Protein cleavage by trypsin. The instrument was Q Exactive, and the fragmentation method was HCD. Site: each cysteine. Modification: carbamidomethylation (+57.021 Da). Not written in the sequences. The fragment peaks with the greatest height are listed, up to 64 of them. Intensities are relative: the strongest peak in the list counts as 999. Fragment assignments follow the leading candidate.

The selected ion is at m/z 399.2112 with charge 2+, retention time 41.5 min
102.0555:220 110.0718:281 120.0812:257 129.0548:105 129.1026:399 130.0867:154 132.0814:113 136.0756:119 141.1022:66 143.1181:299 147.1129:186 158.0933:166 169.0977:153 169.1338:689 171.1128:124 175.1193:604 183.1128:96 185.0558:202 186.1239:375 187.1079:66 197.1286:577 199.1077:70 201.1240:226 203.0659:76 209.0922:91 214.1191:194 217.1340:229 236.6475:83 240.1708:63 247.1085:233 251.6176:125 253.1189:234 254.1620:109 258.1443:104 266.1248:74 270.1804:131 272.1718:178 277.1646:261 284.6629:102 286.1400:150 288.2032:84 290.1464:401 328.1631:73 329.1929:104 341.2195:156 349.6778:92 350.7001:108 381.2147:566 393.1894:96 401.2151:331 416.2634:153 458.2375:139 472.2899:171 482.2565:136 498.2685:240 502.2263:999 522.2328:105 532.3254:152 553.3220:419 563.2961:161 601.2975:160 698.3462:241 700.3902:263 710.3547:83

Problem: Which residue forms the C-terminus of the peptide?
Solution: It is arginine (R).

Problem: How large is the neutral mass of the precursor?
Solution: From (m/z − 1.00728) × 2 we get 796.408 Da.

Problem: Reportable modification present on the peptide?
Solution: None.

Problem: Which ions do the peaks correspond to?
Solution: y1 (175.1193); y2 (290.1464); y4 (502.2263); y4²⁺ (251.6176); y5 (601.2975); y6 (698.3462); y6²⁺ (349.6778); b2 (197.1286); y1-NH3 (158.0933); a2 (169.1338)

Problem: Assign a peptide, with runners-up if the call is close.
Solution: {"VPVPDDR": "fairly confident, 90%"}

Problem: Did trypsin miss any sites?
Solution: None were missed.

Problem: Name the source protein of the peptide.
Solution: Obg-like ATPase 1 (OLA1, Q5ZM25, Gallus gallus), residues 64 to 70.